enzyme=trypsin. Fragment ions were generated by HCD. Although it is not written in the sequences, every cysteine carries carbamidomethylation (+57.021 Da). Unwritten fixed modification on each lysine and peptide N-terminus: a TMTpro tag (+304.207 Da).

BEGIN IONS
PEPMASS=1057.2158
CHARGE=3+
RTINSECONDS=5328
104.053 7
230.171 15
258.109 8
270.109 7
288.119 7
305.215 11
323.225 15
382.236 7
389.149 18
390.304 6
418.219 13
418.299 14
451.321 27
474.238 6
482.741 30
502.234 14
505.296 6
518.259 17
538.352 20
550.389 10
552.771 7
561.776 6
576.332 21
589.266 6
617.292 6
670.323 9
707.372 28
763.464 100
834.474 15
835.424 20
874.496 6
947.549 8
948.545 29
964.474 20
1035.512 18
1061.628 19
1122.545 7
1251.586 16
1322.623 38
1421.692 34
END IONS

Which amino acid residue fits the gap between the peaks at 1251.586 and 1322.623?
They sit 71.037 apart, and that matches alanine (A) (residue mass 71.037).

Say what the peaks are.
imm M (104.05); int. QE (258.11); int. EAS-H2O (270.11); int. EAS (288.12); tag ion (305.22); y4++ (382.24); int. MQE (389.15); y1 (451.32); int. PSGM(+15.99)L (502.23); b2 (505.30); y2 (538.35); b3 (576.33); int. PSGM(+15.99)LS (589.27); b4 (707.37); y4 (763.46); b5 (835.42); y5-NH3 (874.50); y6 (948.55); b6 (964.47); b7 (1035.51); y7 (1061.63); b8 (1122.55); b9 (1251.59); b10 (1322.62); b11 (1421.69)

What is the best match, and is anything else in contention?
AEAMQEASEAVPSGM(+15.99)LSVLGQPQSK
Estimated confidence: confident
Other candidates: -

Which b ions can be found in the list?
b2, b3, b4, b5, b6, b7, b8, b9, b10 and b11.

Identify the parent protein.
Malonyl-CoA-acyl carrier protein transacylase, mitochondrial (MCAT, Q8IVS2, Homo sapiens), residues 179 to 203.